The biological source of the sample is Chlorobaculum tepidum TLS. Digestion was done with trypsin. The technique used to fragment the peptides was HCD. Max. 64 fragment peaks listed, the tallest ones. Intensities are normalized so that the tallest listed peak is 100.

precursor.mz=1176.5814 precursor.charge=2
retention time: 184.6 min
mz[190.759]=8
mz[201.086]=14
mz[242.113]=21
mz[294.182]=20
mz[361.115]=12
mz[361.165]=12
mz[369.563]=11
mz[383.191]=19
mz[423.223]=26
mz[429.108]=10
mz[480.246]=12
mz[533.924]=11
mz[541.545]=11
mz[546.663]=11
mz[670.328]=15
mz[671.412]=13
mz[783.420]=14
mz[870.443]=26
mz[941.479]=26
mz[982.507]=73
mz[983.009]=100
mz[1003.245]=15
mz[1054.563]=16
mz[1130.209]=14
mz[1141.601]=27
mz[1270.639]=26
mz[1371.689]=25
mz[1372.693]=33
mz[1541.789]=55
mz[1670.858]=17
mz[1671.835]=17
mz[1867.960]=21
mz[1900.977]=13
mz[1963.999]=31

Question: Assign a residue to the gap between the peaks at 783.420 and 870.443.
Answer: Spacing 87.023 -> serine (S), residue mass 87.032.

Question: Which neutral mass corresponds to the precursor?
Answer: 2351.148 Da; that is (m/z − 1.00728) times 2.

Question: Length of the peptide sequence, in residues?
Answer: Peptide length = 23 residues.

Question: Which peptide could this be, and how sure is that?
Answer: STAEPPVEGLTESLASLGFSFGR, 90%

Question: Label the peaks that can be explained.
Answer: 670.328 is y6, 783.420 is y7, 870.443 is y8, 941.479 is y9, 1054.563 is y10, 1141.601 is y11, 1270.639 is y12, 1371.689 is y13, 1541.789 is y15, 1963.999 is y19, 982.507 is y19^2+, 242.113 is b3-H2O, 201.086 is internal AE, 294.182 is internal PPV, 383.191 is internal PVEG, 423.223 is internal EPPV, 480.246 is internal PPVEG, 983.009 is y19^2+ M+1, 1372.693 is y13 M+1

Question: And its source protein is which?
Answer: tRNA uridine 5-carboxymethylaminomethyl modification enzyme MnmG (mnmG, Q8KA85), residues 170 to 192.